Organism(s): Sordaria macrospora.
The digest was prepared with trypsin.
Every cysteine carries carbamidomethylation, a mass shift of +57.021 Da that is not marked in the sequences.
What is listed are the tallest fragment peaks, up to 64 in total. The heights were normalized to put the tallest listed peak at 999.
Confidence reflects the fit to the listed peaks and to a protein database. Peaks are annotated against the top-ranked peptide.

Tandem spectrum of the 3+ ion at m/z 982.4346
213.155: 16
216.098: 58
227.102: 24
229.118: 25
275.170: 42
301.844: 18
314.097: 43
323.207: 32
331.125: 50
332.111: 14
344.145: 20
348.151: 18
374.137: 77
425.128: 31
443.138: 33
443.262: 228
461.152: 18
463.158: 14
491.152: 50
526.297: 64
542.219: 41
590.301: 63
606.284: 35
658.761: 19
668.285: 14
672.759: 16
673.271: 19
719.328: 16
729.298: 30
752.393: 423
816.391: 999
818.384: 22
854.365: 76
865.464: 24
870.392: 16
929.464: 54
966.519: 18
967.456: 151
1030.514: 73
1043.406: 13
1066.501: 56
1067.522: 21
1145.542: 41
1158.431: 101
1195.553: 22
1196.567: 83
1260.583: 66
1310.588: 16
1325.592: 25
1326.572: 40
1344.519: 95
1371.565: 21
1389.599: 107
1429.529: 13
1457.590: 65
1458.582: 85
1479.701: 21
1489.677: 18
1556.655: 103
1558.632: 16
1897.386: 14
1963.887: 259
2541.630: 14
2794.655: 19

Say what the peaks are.
816.391 (y8), 752.393 (y8-CH4SO), 443.262 (y5), 1389.599 (y13), 1556.655 (b13), 1158.431 (b10), 1344.519 (b11), 1458.582 (b12+i), 1196.567 (y12-CH4SO), 374.137 (int. PEM(ox)), 1030.514 (y10), 1260.583 (y12), 1457.590 (b12), 526.297 (y6-CH4SO), 590.301 (y6), 216.098 (b2), 929.464 (y9), 331.125 (b3), 491.152 (b4), 314.097 (b3-NH3), 275.170 (y3), 1145.542 (y11), 323.207 (int. PPK), 729.298 (b12²⁺), 229.118 (int. VE), 227.102 (int. PE), 344.145 (int. VED), 966.519 (y10-CH4SO), 461.152 (int. EDDT), 719.328 (y7), 672.759 (b11²⁺), 668.285 (int. PPKDDD), 463.158 (a4), 1043.406 (b9)

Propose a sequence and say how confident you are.
1. SQDCPPKDDDWLVEDDTLPEM(ox)PAGAK (confidence 0.99)

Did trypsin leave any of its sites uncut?
Missed after K7; count 1.